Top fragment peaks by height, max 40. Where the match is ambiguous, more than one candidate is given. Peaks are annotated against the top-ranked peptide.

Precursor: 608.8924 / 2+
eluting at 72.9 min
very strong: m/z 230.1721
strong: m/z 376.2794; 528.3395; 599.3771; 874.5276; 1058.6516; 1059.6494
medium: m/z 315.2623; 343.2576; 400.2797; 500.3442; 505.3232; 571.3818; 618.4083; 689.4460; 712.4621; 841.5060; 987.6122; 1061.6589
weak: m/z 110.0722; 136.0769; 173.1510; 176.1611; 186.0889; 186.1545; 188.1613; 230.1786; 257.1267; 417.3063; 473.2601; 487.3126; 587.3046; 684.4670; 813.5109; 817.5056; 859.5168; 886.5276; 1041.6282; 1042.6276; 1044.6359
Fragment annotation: 376.2794 y1 +K[TMT6plex], 505.3232 y2 +E, 618.4083 y3 +I, 689.4460 y4 +A, 817.5056 y5 +Q, 874.5276 y6 +G, 343.2576 b1 +[TMT6plex]-L, 400.2797 b2 +G, 528.3395 b3 +Q, 599.3771 b4 +A, 712.4621 b5 +I, 841.5060 b6 +E, 487.3126 y2-H2O, 315.2623 a1, 500.3442 a3, 571.3818 a4, 684.4670 a5, 813.5109 a6, 186.0889 internal GQ, 257.1267 internal GQA, 230.1721 cleaved tag
Ranking:
1. [TMT6plex]-LGQAIEK[TMT6plex] (confident, 99%)
Elemental formula: C49[13C]8H99N11[15N]2O15; Calculated monoisotopic mass: 1215.7593 Da; Explained intensity: 69%; Bonds covered: 6 of 6; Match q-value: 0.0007; Protein match: Methyl-accepting chemotaxis sensory transducer (Dhaf_4543, B8FWP6); Residues: 416-422; Taxon: Desulfitobacterium hafniense; Precursor neutral mass: 1215.770 Da

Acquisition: The biological material was derived from Desulfitobacterium hafniense DCB-2. Sample details: strain: DCB-2; material: cells; extract: OFF-Gel peptide fraction; fraction: 07. The proteins underwent trypsin digestion. The instrument was Orbitrap Fusion Lumos, and the fragmentation method was HCD.